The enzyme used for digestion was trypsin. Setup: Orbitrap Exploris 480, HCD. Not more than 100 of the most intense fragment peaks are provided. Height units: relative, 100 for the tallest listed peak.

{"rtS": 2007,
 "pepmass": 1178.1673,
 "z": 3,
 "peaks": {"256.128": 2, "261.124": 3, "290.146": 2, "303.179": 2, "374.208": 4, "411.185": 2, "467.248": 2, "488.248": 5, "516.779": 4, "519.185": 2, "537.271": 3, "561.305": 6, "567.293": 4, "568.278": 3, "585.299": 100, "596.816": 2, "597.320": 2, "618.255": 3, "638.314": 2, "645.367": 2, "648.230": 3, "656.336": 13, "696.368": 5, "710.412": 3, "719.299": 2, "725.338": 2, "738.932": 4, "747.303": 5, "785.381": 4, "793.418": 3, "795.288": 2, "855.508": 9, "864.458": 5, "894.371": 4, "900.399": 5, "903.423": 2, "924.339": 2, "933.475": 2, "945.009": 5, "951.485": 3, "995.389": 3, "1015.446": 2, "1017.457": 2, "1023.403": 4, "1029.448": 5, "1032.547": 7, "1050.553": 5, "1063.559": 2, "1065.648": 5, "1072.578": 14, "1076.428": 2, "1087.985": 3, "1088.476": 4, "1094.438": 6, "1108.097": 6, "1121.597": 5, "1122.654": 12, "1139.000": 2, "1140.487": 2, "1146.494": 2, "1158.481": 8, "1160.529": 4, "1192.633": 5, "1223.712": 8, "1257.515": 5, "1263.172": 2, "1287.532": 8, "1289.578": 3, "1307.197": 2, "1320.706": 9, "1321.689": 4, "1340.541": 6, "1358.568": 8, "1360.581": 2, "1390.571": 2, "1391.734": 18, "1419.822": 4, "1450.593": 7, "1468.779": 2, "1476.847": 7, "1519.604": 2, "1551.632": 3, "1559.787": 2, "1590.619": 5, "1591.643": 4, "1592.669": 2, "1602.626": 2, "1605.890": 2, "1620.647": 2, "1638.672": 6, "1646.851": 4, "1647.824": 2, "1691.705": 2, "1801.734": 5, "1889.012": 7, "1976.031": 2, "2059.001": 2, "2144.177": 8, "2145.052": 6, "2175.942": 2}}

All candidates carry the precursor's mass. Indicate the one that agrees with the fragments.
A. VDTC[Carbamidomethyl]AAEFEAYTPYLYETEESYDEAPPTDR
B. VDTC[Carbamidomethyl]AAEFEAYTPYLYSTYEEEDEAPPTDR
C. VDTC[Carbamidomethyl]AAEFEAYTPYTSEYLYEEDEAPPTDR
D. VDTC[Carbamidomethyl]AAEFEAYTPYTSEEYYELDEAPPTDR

Select B (VDTC[Carbamidomethyl]AAEFEAYTPYLYSTYEEEDEAPPTDR). Number of matched b and y ions: 16 for A, 21 for B, 16 for C and 14 for D.

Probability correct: 0.99
Interpreted peaks: 290.146: y2 | 488.248: y4 | 585.299: y5 | 656.336: y6 | 785.381: y7 | 900.399: y8 | 1029.448: y9 | 1158.481: y10 | 1287.532: y11 | 1450.593: y12 | 1551.632: y13 | 1638.672: y14 | 1801.734: y15 | 1087.985: y18(2+) | 618.255: b6 | 747.303: b7 | 894.371: b8 | 1023.403: b9 | 1094.438: b10 | 1257.515: b11 | 1358.568: b12 | 567.293: y5-H2O | 568.278: y5-NH3 | 638.314: y6-H2O | 1140.487: y10-H2O | 1620.647: y14-H2O | 1076.428: b10-H2O | 1340.541: b12-H2O | 719.299: a7 | 261.124: int PY | 374.208: int PYL | 411.185: int PPTD | 537.271: int PYLY
Likely co-fragmented peptide: HQTIAELASVAAQAPASPDAEGPVTGPLPLTQIQR [z=3] - 303.179: y2 | 645.367: y5 | 793.418: b7 | 855.508: y7 | 864.458: b8 | 951.485: b9 | 1050.553: b10 | 1065.648: y9 | 1121.597: b11 | 1192.633: b12 | 1223.712: y11 | 1391.734: b14 | 1419.822: y13 | 1476.847: y14 | 1605.890: y15 | 1646.851: b17 | 1889.012: y18 | 1976.031: y19 | 2059.001: b21